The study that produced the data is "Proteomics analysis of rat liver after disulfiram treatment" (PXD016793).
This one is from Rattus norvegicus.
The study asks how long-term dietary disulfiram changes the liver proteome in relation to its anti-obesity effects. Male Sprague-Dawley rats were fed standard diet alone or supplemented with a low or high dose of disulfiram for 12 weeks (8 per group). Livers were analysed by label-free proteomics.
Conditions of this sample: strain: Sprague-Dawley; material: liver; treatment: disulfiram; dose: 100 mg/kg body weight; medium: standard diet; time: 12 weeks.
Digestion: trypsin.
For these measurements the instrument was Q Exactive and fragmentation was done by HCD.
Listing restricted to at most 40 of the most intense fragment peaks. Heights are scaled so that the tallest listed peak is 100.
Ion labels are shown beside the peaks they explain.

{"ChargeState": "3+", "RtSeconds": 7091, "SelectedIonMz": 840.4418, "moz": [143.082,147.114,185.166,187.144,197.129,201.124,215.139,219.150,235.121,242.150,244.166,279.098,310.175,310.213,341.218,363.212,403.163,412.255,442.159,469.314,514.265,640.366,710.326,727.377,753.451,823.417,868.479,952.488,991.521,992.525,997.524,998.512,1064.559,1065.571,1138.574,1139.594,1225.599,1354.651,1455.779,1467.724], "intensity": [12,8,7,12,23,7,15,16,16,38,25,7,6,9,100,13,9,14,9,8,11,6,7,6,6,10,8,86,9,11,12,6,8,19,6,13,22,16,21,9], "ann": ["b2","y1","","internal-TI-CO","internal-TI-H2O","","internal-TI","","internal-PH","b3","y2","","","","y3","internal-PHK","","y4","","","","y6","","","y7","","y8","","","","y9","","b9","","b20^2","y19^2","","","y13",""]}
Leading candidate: AAVLW[+31.9898]EPHKPFTIEDIEVAPPK
Probability: 0.80
Other candidates: anything else [0.20]